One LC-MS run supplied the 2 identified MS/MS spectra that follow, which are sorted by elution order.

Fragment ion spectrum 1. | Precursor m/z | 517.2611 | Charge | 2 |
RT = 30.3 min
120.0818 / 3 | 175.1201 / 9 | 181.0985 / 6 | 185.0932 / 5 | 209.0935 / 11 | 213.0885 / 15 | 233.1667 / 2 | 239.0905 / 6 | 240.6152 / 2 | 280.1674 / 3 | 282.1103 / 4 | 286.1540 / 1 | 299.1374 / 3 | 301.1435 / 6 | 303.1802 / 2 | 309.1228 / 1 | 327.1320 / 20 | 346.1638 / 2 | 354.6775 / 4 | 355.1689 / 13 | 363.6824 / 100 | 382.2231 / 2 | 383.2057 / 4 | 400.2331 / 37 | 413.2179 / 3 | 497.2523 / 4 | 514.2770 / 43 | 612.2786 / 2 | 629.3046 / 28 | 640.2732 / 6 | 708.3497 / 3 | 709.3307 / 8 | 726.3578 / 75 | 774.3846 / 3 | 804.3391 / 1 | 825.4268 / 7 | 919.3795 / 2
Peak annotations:
175.12 y1+ +R
303.18 y2+ +Q
400.23 y3+ +P
514.28 y4+ +N
629.30 y5+ +D
726.36 y6+ +P
363.68 y6++
825.43 y7+ +V
413.22 y7++
209.09 b2+ +[Gln->pyro-Glu]-QP
286.15 y2-NH3+
382.22 y3-H2O+
383.21 y3-NH3+
497.25 y4-NH3+
612.28 y5-NH3+
708.35 y6-H2O+
709.33 y6-NH3+
354.68 y6-H2O++
355.17 y6-NH3++
181.10 a2+
280.17 a3+
185.09 internal PD-CO
213.09 internal PD
327.13 internal PDN
Likeliest peptide: [Gln->pyro-Glu]-QPVPDNPQR
Estimated confidence: high, 99%
Not ruled out: nothing close
Error: +8.5 ppm

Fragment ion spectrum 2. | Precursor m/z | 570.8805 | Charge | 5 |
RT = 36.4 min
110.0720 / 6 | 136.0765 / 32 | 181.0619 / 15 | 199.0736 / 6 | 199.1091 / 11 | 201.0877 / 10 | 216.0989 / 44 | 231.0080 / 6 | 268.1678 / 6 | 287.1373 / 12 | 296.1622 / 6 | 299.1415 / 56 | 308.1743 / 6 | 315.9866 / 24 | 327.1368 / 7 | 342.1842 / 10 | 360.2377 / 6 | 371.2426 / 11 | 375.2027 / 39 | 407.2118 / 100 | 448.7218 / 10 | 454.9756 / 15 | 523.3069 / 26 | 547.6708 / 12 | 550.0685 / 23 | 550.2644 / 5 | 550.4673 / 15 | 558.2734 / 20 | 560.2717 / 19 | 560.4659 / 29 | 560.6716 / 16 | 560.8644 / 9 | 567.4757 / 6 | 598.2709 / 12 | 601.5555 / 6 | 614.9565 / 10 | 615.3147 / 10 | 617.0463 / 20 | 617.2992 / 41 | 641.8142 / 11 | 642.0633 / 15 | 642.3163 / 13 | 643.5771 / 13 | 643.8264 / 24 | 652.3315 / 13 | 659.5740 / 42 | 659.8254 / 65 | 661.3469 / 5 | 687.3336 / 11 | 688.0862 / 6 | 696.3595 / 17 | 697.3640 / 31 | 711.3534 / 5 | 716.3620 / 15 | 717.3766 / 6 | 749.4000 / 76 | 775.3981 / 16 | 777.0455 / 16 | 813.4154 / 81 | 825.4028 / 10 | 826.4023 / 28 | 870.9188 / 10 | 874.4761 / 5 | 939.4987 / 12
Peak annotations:
360.24 y3+ +KGR
523.31 y4+ +Y
749.40 y6+ +PE
375.20 y6++
448.72 y7++ +M[Oxidation]
216.10 b2+ +SQ
287.14 b3+ +A
199.07 b2-NH3+
567.48 prec-NH3^5
308.17 internal AVH
110.07 imm. H
136.08 imm. Y
Likeliest peptide: SQAVHIFRDGKDQDEDLM[Oxidation]PEYKGR
Estimated confidence: fairly high, 90%
Not ruled out: nothing close
Error: +9.1 ppm

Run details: Taxon: Homo sapiens. Enzyme used for proteolysis: trypsin. Fragmentation was carried out by HCD.